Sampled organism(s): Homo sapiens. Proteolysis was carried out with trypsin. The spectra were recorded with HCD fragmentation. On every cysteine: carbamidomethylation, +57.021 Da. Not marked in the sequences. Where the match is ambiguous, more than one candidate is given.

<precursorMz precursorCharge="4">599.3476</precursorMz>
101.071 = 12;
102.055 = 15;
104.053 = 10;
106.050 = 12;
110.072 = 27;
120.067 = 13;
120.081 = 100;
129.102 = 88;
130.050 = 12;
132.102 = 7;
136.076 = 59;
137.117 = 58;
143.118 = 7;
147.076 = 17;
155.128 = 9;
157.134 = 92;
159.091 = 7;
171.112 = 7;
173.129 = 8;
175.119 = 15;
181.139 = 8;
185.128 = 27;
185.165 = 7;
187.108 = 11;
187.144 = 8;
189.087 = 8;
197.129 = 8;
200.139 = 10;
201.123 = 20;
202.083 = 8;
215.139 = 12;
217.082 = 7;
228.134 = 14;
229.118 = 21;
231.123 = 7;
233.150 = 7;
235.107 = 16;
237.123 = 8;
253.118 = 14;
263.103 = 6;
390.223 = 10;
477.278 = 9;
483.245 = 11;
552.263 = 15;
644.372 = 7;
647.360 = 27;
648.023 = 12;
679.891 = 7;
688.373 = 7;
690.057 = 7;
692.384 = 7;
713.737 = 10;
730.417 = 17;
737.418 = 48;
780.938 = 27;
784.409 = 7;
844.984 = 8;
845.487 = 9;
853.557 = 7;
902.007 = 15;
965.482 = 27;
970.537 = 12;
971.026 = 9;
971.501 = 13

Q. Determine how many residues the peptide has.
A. The peptide has 21 residues.

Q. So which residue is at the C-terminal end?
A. Arginine (R)

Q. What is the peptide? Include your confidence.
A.
1. AIAAKHNKTTAQVLIRFPMQR, 99%

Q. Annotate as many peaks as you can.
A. y1 at 175.119, y10++ at 644.372, y11++ at 679.891, y12++ at 730.417, y13++ at 780.938, y14++ at 844.984, y15++ at 902.007, y16++ at 970.537, y16+++ at 647.360, y17+++ at 690.057, y18+++ at 713.737, y19+++ at 737.418, b2 at 185.128, a2 at 157.134, int AK at 200.139, int QV at 228.134, imm. Q at 101.071, imm. M at 104.053, imm. H at 110.072, imm. F at 120.081, y14++ 13C at 845.487

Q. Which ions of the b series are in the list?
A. b2.

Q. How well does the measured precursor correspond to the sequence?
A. Error in ppm: +5.6 (calculated m/z 599.3442).

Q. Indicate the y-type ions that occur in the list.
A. y1, y10, y11, y12, y13, y14, y15, y16, y17, y18 and y19.

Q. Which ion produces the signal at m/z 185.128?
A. Ion b2 is the peak at m/z 185.128: the first 2 residues (AI), charge 1+.